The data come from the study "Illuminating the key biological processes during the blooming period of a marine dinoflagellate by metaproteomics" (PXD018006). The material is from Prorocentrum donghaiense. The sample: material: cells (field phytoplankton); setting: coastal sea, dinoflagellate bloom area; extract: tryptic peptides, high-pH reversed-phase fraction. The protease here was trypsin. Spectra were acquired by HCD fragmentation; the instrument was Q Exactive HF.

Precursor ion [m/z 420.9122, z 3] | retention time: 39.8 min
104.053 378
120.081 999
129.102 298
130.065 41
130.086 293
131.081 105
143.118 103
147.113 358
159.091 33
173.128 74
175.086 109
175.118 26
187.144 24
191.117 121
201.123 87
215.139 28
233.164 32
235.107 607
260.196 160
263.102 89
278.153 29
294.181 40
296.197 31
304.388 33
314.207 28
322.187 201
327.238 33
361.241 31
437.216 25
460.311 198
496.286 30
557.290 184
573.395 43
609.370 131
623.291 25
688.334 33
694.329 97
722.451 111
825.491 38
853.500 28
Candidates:
#1 K(me)AIDDMISILK 75%
#2 KAID(me)DMISILK 5%
#3 KAIDD(me)MISILK 5%
The peaks do not settle the modification site.
Protein: Uncharacterized protein (PCOR1329_LOCUS73269, A0ABN9X465)
Neutral mass: 1259.715 Da
Assignments for the leading candidate:
104.053,immonium M
129.102,y1-H2O
130.086,y1-NH3
147.113,y1
187.144,y3++
260.196,y2
296.197,int(ISI-H2O)
314.207,int(ISI)
327.238,b3
460.311,y4
557.290,b5
573.395,y5
688.334,b6